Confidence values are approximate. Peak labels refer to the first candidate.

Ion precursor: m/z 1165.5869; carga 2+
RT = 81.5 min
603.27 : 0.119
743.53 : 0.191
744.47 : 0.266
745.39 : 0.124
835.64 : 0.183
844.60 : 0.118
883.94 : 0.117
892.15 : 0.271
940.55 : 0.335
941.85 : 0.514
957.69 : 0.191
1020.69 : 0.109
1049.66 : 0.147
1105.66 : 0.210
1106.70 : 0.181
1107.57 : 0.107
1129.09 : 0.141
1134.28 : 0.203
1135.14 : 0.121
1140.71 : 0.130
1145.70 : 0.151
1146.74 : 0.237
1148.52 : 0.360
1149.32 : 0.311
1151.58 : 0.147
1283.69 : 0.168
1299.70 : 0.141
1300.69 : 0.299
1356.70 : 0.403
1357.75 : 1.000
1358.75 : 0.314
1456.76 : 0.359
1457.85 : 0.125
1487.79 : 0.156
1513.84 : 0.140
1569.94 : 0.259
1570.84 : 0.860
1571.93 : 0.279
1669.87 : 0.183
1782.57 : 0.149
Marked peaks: 1570.84 -> b15-NH3, 1356.70 -> y13, 1571.93 -> b15-NH3 M+1, 744.47 -> b7-NH3, 1569.94 -> y15, 1105.66 -> y11, 743.53 -> y7, 957.69 -> b9-NH3, 1106.70 -> y11 M+1, 1145.70 -> y12-NH3, 1151.58 -> b10-NH3, 1140.71 -> a10, 745.39 -> b7-NH3 M+1, 844.60 -> y8
Suggested sequence: GNYDVLVNVH[Carbamidomethyl]GGGFTGQAQAIR - 35% or anything else - 65%
Precursor neutral mass: 2329.159 Da

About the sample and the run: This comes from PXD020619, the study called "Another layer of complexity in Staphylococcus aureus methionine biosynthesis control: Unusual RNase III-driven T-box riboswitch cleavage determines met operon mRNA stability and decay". Taxonomy: Staphylococcus aureus subsp. aureus str. Newman. Sample conditions: strain: Newman; material: cells; medium: chemically defined medium without methionine; treatment: methionine addition after methionine deprivation; dose: 10 mM methionine; time: 60 min after methionine addition; method: Orbitrap Elite, label-free. Peptides were generated by digestion with trypsin. Frag. method: CID. MS2 resolution: low (0.5 m/z tolerance).